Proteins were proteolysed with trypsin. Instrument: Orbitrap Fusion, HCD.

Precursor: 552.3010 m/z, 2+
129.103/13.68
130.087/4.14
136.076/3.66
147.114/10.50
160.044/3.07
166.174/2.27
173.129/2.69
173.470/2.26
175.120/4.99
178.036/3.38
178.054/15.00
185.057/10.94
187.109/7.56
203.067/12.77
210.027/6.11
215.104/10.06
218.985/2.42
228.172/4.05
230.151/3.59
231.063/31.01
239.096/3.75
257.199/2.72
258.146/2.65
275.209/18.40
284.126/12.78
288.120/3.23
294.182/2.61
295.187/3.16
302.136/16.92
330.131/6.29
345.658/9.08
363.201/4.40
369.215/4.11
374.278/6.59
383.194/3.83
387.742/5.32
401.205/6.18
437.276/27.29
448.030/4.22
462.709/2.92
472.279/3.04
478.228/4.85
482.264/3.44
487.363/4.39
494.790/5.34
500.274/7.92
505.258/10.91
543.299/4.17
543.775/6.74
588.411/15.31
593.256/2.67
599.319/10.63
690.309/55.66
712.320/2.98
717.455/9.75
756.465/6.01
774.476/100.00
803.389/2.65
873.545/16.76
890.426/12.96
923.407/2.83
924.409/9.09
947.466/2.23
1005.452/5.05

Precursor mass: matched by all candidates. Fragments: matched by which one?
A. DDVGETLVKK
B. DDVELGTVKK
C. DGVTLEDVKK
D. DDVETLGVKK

(A)

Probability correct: 99%
Ion assignments:
- 129.103: y1-H2O
- 130.087: y1-NH3
- 147.114: y1
- 187.109: internal-DV-CO
- 203.067: a2
- 215.104: internal-DV
- 228.172: internal-VK
- 231.063: b2
- 257.199: y2-H2O
- 275.209: y2
- 288.120: internal-GET
- 302.136: a3
- 330.131: b3
- 374.278: y3
- 387.742: y7(2+)
- 401.205: internal-GETL
- 437.276: y8(2+)
- 487.363: y4
- 494.790: y9(2+)
- 543.299: precursor-H2O(2+)
- 588.411: y5
- 712.320: b7-H2O
- 717.455: y6
- 756.465: y7-H2O
- 774.476: y7
- 873.545: y8